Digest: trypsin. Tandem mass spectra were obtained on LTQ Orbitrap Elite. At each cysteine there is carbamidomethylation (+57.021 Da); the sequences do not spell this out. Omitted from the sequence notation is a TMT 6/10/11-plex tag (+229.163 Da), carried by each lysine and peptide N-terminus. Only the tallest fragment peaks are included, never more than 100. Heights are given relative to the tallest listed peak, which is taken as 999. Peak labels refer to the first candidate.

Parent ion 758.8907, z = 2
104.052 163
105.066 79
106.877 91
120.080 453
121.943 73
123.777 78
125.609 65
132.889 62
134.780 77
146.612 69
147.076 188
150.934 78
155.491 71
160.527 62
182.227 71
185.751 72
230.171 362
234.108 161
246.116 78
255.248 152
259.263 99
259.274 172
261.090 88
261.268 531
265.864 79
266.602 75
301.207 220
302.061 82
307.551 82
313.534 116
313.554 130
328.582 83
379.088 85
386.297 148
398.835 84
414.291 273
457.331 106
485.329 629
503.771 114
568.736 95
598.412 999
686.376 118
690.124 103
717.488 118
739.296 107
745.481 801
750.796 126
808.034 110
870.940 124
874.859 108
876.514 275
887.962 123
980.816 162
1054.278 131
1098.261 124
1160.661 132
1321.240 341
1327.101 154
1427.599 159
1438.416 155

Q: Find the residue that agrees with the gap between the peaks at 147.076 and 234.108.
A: The gap is 87.032, which matches serine (S), residue mass 87.032.

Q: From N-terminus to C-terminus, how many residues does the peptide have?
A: Residue count: 11.

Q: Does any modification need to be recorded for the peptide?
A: Negative.

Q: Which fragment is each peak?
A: 104.052 is immonium M; 120.080 is immonium F; 147.076 is y1; 230.171 is cleaved tag; 234.108 is y2; 261.090 is ME internal; 301.207 is b1; 386.297 is a2; 414.291 is b2; 457.331 is a3; 485.329 is b3; 598.412 is b4; 717.488 is a5; 745.481 is b5; 876.514 is b6

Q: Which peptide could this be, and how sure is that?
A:
- ALALFMMEFSQ (confidence 99%)